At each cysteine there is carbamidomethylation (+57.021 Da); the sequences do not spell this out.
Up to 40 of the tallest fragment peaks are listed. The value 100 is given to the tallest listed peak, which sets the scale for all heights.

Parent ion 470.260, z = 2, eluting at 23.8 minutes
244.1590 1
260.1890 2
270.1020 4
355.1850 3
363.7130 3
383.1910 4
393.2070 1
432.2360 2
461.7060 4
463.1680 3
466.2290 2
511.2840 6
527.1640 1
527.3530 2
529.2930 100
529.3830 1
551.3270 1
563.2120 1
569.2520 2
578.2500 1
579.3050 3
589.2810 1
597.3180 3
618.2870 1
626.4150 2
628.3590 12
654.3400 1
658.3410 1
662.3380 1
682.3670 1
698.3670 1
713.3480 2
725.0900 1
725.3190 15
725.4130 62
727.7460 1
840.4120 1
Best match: DVPVPGDLK
Confidence: moderate
Measured neutral mass: 938.505 Da
Fragment assignments: 383.1910 -> internal PGDL | 393.2070 -> b4-H2O | 466.2290 -> internal PVPGD | 511.2840 -> y5-H2O | 529.2930 -> y5 | 628.3590 -> y6 | 725.4130 -> y7

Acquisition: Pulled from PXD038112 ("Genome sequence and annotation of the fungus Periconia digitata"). The sample comes from Periconia digitata. Experimental condition: strain: Y3 (CNCM I-4278); material: mycelium. The protein sample was treated with trypsin for digestion. Instrument for these spectra: timsTOF Pro.